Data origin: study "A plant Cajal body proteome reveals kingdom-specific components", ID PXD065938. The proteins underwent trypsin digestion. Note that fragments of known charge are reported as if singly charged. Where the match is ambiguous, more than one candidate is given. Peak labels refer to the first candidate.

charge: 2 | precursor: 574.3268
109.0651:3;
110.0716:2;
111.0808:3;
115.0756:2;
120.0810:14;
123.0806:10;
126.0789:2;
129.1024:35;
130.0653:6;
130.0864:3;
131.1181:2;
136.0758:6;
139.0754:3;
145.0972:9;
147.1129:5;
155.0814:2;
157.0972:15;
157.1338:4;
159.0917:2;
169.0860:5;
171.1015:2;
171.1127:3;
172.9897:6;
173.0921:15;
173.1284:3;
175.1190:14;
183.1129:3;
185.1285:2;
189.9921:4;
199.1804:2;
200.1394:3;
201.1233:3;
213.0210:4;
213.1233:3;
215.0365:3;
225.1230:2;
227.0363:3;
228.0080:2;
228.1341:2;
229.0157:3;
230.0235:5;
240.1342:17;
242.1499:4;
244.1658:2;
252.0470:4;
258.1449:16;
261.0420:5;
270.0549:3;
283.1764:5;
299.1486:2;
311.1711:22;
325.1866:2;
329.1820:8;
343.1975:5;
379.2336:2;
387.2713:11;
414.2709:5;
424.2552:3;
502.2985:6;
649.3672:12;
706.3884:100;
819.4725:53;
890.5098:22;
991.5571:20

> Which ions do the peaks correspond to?
- y1, 175.1190
- y3, 387.2713
- y4, 502.2985
- y5, 649.3672
- y5²⁺, 325.1866
- y6, 706.3884
- y7, 819.4725
- y8, 890.5098
- y9, 991.5571
- b2, 157.0972
- b3, 258.1449
- b4, 329.1820
- b3-H2O, 240.1342
- b4-H2O, 311.1711
- b5-H2O, 424.2552
- a2, 129.1024
- internal TA-CO, 145.0972
- internal TA-H2O, 155.0814
- internal AL-CO, 157.1338
- internal LG, 171.1127
- internal TA, 173.0921
- internal VT-CO, 173.1284
- internal VT-H2O, 183.1129
- internal AL, 185.1285
- internal VT, 201.1233
- internal ALG, 242.1499
- internal TALG, 343.1975
- imm(F), 120.0810

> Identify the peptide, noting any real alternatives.
GVTALGFDLVR
Probability: 99%